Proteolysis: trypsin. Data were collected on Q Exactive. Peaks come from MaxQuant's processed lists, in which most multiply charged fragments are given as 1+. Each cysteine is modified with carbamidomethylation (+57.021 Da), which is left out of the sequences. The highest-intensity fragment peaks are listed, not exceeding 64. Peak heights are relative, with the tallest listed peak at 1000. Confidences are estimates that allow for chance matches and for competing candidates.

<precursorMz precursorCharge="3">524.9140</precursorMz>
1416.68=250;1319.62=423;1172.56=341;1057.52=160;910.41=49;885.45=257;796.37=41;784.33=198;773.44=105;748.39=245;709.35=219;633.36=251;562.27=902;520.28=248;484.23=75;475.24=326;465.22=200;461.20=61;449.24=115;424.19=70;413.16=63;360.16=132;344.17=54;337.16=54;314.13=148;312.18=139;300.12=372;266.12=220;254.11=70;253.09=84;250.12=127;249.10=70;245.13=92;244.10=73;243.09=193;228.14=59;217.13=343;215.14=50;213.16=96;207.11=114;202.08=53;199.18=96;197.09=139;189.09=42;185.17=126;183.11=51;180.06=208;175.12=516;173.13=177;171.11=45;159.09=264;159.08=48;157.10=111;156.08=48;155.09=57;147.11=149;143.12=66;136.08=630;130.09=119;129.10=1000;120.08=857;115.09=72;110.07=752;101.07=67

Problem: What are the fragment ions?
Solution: {"y(1)": 175.12, "y(4)": 475.24, "y(6)": 709.35, "y(7)": 796.37, "y(8)": 910.41, "b(3)": 337.16, "b(4)": 465.22, "b(5)": 562.27, "y(2)-NH3": 344.17, "b(8)-NH3++": 424.19, "int SGG": 202.08, "imm Q": 101.07, "imm H": 110.07, "imm F": 120.08, "imm W": 159.09}

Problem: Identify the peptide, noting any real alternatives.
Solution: AQHQPTNSFSGGWR - 99%

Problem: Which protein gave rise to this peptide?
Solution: AAA family ATPase (DASC09_004060, A0AAV5QEA3, Saccharomycopsis crataegensis), residues 360 to 373.

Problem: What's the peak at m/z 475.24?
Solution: Peak m/z 475.24 -> y(4): the last 4 residues (GGWR), charge 1+.

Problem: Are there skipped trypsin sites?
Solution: No.

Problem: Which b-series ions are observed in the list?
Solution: b3, b4 and b5.